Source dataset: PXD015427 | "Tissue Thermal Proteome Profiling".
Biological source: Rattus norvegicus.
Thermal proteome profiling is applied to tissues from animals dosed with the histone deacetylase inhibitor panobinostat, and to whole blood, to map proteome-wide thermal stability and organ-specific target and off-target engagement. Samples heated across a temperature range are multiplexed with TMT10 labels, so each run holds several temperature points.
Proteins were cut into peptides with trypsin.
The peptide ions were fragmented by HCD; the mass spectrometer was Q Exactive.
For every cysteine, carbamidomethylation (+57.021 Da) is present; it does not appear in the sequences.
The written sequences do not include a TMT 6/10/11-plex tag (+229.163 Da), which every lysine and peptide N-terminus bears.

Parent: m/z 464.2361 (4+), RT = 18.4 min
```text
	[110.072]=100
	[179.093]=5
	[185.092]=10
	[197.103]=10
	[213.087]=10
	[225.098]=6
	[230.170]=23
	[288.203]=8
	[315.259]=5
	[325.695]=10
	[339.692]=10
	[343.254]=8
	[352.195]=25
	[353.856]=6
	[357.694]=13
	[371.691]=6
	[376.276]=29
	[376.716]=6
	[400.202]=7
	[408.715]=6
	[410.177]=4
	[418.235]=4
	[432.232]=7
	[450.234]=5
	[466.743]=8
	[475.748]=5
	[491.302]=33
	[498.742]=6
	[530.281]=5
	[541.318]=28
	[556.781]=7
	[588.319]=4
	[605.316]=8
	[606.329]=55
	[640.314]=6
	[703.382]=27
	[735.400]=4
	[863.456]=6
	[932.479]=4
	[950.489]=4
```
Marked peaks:
ion	m/z
y1 +K	376.276
y2 +D	491.302
y3 +D	606.329
y4 +P	703.382
y4++	352.195
y8++	556.781
b1 +L	343.254
b3 +M(+15.99)D	605.316
b4++ +H	371.691
b5++ +G	400.202
y3-H2O	588.319
b3-CH4SO	541.318
b5-CH4SO	735.400
b6-CH4SO	863.456
b7-CH4SO	950.489
b7-H2O++	498.742
a1	315.259
int(PD-CO)	185.092
int(SH-CO)	197.103
int(PD)	213.087
int(SH)	225.098
int(HGQS)	410.177
Imm-H	110.072
whole tag	230.170
Interpretation: LM(+15.99)DHGQSHPDDK, firm
Calculated monoisotopic mass: 1852.9143 Da
Error: +0.5 ppm
Intensity explained: 80%
Precursor neutral mass: 1852.915 Da
Residues the ladder does not order: M2-D3, Q6-H8